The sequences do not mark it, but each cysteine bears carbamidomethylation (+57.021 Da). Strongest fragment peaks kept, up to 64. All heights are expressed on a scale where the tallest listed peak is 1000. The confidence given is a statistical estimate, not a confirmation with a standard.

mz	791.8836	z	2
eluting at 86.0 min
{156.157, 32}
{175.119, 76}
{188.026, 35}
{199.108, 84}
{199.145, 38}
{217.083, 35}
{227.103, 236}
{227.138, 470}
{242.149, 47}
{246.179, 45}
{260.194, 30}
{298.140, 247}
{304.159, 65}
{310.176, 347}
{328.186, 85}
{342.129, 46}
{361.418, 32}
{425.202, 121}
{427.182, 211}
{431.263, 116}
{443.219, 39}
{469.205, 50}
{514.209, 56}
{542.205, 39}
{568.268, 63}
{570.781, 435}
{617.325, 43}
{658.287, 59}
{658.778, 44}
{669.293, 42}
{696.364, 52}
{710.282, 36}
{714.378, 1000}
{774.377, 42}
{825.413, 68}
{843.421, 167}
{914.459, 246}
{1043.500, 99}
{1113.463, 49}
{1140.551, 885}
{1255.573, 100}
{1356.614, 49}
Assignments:
199.108 → int PE-CO
199.145 → a2
217.083 → int TD
227.103 → int PE
227.138 → b2
246.179 → y2
298.140 → int PEA
310.176 → b3-H2O
328.186 → b3
342.129 → int DPE
425.202 → b4-H2O
427.182 → int PEAE
431.263 → y4
443.219 → b4
469.205 → int PGEGQ
568.268 → int PGEGQV
570.781 → y11++
617.325 → y6
696.364 → y7-H2O
714.378 → y7
825.413 → y8-H2O
843.421 → y8
914.459 → y9
1043.500 → y10
1140.551 → y11
1255.573 → y12
1356.614 → y13
Proposed sequence: [+27.9949]-VVTDPEAEPGEGQVK - high
Mods: formylation on the N-terminus
Chemical formula: C67H107N17O27
Backbone bonds with an ion: 10 of 14
Source protein: Isocitrate dehydrogenase [NADP] (icd, O67480)
Residues: 267-281
Precursor neutral mass: 1581.753 Da
Order not shown by the fragments: V1-V2, G10-E11, G12-Q13, V14-K15

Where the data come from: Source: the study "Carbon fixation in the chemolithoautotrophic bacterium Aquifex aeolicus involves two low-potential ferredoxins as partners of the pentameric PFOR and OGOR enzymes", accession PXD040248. The sample material stems from Aquifex aeolicus. enzyme=trypsin. Fragmentation was carried out by HCD, with Q Exactive as the instrument.